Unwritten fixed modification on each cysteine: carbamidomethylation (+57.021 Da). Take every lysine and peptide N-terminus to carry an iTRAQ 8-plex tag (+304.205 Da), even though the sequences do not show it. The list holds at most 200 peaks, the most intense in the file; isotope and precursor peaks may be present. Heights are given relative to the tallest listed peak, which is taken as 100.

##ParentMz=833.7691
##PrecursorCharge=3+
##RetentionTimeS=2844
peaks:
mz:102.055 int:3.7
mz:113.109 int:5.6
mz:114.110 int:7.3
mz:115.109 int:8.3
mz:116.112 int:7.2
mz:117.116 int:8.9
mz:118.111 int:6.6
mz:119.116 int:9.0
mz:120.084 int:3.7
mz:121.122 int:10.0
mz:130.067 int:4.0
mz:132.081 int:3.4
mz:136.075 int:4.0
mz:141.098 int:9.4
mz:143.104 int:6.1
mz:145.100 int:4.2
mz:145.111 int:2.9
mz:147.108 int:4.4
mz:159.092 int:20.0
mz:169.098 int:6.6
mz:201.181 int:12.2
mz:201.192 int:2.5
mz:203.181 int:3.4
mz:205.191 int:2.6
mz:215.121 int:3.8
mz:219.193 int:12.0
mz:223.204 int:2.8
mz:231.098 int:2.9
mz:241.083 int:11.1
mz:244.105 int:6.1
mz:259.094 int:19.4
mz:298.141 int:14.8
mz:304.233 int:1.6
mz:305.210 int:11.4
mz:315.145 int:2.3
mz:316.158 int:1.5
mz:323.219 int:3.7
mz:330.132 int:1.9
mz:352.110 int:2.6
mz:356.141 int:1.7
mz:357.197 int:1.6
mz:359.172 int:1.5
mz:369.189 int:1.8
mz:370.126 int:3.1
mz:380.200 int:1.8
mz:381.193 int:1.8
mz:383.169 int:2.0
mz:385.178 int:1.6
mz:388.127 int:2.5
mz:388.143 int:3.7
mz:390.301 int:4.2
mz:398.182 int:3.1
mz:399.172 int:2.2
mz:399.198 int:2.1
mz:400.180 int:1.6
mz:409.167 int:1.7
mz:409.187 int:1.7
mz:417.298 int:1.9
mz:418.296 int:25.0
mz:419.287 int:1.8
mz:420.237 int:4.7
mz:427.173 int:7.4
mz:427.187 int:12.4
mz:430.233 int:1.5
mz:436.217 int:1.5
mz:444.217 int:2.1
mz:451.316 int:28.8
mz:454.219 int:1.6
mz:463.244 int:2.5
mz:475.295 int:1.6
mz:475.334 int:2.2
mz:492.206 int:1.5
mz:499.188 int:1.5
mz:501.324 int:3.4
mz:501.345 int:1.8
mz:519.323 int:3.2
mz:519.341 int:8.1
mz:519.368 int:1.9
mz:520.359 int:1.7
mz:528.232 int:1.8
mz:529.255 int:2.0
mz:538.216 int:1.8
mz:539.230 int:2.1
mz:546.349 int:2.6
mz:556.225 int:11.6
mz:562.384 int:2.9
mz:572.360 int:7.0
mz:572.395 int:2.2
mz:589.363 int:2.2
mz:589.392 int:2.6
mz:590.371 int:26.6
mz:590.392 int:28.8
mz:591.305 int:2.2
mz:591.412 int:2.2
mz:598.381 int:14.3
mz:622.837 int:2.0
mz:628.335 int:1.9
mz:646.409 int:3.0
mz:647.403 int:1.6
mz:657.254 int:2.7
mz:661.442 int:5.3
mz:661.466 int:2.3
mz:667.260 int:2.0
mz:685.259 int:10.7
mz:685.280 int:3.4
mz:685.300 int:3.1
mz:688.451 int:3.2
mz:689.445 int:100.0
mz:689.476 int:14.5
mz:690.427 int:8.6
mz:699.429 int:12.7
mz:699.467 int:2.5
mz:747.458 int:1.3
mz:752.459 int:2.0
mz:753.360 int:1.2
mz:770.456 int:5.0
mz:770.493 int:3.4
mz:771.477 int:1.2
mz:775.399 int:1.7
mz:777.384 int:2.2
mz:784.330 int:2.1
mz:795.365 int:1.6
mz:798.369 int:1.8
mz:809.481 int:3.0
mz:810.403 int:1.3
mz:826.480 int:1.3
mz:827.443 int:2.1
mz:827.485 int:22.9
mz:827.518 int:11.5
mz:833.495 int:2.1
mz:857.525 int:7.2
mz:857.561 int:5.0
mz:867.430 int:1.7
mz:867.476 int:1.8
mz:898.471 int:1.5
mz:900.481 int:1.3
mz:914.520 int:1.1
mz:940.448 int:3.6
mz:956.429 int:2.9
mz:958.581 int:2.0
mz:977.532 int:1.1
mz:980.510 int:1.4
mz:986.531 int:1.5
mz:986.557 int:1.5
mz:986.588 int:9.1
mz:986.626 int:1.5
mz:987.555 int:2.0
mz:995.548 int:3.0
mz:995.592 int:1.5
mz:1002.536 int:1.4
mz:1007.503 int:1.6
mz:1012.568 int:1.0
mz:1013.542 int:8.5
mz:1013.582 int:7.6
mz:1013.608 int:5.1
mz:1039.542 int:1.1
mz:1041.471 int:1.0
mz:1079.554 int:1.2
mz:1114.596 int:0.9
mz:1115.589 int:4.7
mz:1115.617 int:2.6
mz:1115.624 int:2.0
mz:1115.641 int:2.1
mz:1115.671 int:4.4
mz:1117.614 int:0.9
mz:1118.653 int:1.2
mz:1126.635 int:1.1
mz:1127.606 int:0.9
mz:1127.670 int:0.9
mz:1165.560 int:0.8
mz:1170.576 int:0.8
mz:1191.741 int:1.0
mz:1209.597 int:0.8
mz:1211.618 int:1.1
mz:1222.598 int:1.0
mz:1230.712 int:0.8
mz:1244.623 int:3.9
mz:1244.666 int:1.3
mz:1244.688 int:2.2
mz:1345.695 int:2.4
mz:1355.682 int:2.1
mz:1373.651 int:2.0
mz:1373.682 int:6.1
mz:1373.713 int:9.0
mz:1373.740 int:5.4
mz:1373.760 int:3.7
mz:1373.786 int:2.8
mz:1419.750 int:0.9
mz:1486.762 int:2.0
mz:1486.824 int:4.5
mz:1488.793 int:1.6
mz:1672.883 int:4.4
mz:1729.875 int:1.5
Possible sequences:
1. ITAVPAEEEEIWGATFK: 0.99
Formula: C101[13C]14H179N25[15N]2O34 | Error: -26.5 ppm | Explained intensity: 58% | Order not fixed by the main ion series: P5-A6
Fragment annotation: 102.055 imm(E), 113.109 tag reporter, 114.110 tag reporter, 115.109 tag reporter, 116.112 tag reporter, 117.116 tag reporter, 118.111 tag reporter, 119.116 tag reporter, 121.122 tag reporter, 141.098 int PA-CO, 159.092 imm(W), 169.098 int PA, 231.098 int EE-CO, 241.083 int EE-H2O, 244.105 int WG, 259.094 int EE, 298.141 int PAE, 305.210 cleaved tag, 315.145 int WGA, 330.132 int AEE, 370.126 int EEE-H2O, 388.127 int EEE, 390.301 a1, 418.296 b1, 427.173 int PAEE, 451.316 y1, 501.324 b2-H2O, 519.341 b2, 556.225 int PAEEE, 562.384 a3, 572.360 b3-H2O, 590.371 b3, 598.381 y2, 628.335 y8(2+), 661.442 a4, 685.259 int PAEEEE, 689.445 b4, 699.429 y3, 752.459 y4-H2O, 770.456 y4, 809.481 y5-H2O, 827.485 y5, 857.525 b6, 958.581 a7, 986.588 b7, 995.548 y6-H2O, 1013.582 y6, 1115.617 b8, 1126.635 y7, 1244.688 b9, 1345.695 a10, 1355.682 b10-H2O, 1373.713 b10, 1486.824 b11, 1672.883 b12, 1729.875 b13

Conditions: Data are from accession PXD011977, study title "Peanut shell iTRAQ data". Sample organism: Arachis hypogaea. The peptides result from digestion with trypsin. Mass spectrometer used: TripleTOF 5600.